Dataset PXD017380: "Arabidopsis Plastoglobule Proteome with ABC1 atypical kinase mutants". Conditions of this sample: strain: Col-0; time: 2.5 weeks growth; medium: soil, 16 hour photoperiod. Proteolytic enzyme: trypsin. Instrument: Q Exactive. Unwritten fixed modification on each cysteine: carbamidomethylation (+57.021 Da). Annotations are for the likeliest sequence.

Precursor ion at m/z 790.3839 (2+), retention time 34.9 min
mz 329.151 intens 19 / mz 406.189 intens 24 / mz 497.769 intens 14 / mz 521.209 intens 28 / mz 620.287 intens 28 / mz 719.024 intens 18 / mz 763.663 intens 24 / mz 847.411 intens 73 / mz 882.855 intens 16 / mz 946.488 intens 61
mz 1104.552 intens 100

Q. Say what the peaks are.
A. {"1104.552": "y10", "847.411": "b8", "946.488": "y8", "620.287": "y5", "521.209": "y4", "406.189": "y3", "329.151": "b3"}

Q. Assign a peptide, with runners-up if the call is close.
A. {"VDNFGTVNLVDACR": "99%"}